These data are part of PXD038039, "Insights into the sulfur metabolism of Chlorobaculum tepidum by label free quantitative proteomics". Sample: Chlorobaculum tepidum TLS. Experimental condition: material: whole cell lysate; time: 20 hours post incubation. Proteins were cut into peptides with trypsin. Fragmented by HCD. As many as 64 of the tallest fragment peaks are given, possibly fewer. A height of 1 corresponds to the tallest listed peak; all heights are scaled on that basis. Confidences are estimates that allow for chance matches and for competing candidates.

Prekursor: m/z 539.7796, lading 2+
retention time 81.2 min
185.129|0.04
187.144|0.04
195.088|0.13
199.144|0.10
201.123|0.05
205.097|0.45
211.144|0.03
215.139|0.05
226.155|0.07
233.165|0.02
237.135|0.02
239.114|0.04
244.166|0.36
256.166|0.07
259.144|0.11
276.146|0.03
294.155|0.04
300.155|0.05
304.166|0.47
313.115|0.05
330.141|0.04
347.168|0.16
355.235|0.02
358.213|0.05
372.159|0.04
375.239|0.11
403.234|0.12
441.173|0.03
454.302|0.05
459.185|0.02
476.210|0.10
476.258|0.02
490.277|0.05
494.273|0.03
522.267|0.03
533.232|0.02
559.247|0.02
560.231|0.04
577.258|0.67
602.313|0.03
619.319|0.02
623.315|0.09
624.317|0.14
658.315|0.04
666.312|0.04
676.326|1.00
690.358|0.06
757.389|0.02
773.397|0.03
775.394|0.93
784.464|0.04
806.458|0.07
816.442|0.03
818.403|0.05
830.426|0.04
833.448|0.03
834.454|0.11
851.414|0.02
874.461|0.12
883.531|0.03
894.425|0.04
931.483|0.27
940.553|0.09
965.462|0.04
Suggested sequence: FGVVVTEGDR 99%
Elemental formula: C47H75N13O16
Monoisotopic mass: 1077.5455 Da
Explained intensity: 67%
Cleavages seen: 7 of 9
Protein match: Glucose-1-phosphate thymidylyltransferase, putative (CT0727, Q8KEG2)
Position in protein: 135-144
Taxon: Chlorobaculum tepidum
Measured neutral mass: 1077.545 Da
Residues whose order the peaks leave open: G8-R10
Annotated peaks:
185.129|0.04 [unassigned]
187.144|0.04 [unassigned]
195.088|0.13 [unassigned]
199.144|0.10 [int VV]
201.123|0.05 [int VT]
205.097|0.45 [b2]
211.144|0.03 [unassigned]
215.139|0.05 [unassigned]
226.155|0.07 [unassigned]
233.165|0.02 [unassigned]
237.135|0.02 [unassigned]
239.114|0.04 [unassigned]
244.166|0.36 [unassigned]
256.166|0.07 [int GVV]
259.144|0.11 [unassigned]
276.146|0.03 [unassigned]
294.155|0.04 [unassigned]
300.155|0.05 [unassigned]
304.166|0.47 [b3]
313.115|0.05 [unassigned]
330.141|0.04 [y3-NH3]
347.168|0.16 [y3]
355.235|0.02 [int GVVV]
358.213|0.05 [unassigned]
372.159|0.04 [unassigned]
375.239|0.11 [a4]
403.234|0.12 [b4]
441.173|0.03 [unassigned]
454.302|0.05 [unassigned]
459.185|0.02 [y4-NH3]
476.210|0.10 [y4]
476.258|0.02 [unassigned]
490.277|0.05 [unassigned]
494.273|0.03 [unassigned]
522.267|0.03 [unassigned]
533.232|0.02 [unassigned]
559.247|0.02 [y5-H2O]
560.231|0.04 [y5-NH3]
577.258|0.67 [y5]
602.313|0.03 [unassigned]
619.319|0.02 [unassigned]
623.315|0.09 [unassigned]
624.317|0.14 [unassigned]
658.315|0.04 [y6-H2O]
666.312|0.04 [unassigned]
676.326|1.00 [y6]
690.358|0.06 [unassigned]
757.389|0.02 [y7-H2O]
773.397|0.03 [unassigned]
775.394|0.93 [y7]
784.464|0.04 [unassigned]
806.458|0.07 [unassigned]
816.442|0.03 [unassigned]
818.403|0.05 [unassigned]
830.426|0.04 [unassigned]
833.448|0.03 [unassigned]
834.454|0.11 [unassigned]
851.414|0.02 [unassigned]
874.461|0.12 [y8]
883.531|0.03 [unassigned]
894.425|0.04 [unassigned]
931.483|0.27 [y9]
940.553|0.09 [unassigned]
965.462|0.04 [unassigned]
Looks chimeric with: HGVSIEPLPK (2+), giving 195.09 = b2, 244.17 = y2, 294.16 = b3, 454.30 = y4, 494.27 = b5, 623.32 = b6, 833.45 = b8